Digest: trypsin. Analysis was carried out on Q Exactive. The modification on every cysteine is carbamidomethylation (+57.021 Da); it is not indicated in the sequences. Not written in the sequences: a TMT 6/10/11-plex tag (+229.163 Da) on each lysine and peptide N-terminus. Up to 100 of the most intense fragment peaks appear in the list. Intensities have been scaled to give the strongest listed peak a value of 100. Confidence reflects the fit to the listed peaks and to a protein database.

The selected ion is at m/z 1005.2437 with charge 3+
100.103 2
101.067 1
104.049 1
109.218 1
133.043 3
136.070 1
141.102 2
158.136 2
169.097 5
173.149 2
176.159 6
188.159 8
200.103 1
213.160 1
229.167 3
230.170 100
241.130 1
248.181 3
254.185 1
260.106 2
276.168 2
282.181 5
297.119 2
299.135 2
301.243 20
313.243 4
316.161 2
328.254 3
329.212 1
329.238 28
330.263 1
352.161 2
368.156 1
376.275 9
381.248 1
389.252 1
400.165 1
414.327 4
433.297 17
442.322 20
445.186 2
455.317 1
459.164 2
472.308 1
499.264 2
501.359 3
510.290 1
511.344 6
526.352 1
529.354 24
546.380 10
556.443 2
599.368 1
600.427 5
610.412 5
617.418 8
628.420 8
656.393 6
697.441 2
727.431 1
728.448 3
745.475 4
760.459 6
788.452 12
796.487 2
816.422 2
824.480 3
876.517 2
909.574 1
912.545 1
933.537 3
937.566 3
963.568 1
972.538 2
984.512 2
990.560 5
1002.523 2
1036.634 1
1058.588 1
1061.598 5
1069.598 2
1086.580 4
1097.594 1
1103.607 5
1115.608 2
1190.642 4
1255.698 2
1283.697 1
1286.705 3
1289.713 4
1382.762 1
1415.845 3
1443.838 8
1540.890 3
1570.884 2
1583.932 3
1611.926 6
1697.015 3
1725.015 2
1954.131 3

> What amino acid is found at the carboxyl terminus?
Lysine (K).

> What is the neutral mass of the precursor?
3012.709 Da, obtained as 3 × (m/z − 1.00728).

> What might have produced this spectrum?
VLSVCPSNKPAIVEAGGMQALGK
Assignment confidence: 99%

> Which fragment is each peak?
376.275 y(1) | 433.297 y(2) | 546.380 y(3) | 617.418 y(4) | 745.475 y(5) | 876.517 y(6) | 933.537 y(7) | 990.560 y(8) | 1061.598 y(9) | 1190.642 y(10) | 1289.713 y(11) | 1570.884 y(14) | 1286.705 y(21)^2 | 329.238 b(1) | 442.322 b(2) | 529.354 b(3) | 628.420 b(4) | 788.452 b(5) | 972.538 b(7) | 1086.580 b(8) | 1443.838 b(9) | 1540.890 b(10) | 1611.926 b(11) | 1725.015 b(12) | 912.545 b(13)^2 | 1069.598 b(17)^2 | 728.448 y(5)-17 | 511.344 b(3)-18 | 610.412 b(4)-18 | 301.243 a(1) | 414.327 a(2) | 501.359 a(3) | 600.427 a(4) | 760.459 a(5) | 1058.588 a(8) | 1415.845 a(9) | 1583.932 a(11) | 1697.015 a(12) | 141.102 PA-28 internal | 169.097 PA internal | 200.103 QA internal | 213.160 IV internal | 260.106 VC internal | 282.181 PAI internal | 299.135 PSN internal | 381.248 PAIV internal | 455.317 KP internal | 459.164 CPSN internal | 472.308 NK internal | 510.290 PAIVE internal | 526.352 KPA internal | 656.393 PSNK internal | 824.480 PSNKPA internal | 133.043 imm C(cam) | 230.170 tag ion

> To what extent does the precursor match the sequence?
The theoretical m/z is 1005.2430, which gives an error of +0.7 ppm.

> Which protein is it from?
Junction plakoglobin (JUP, P14923), residues 337 to 359.

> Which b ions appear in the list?
b1, b2, b3, b4, b5, b7, b8, b9, b10, b11, b12, b13 and b17.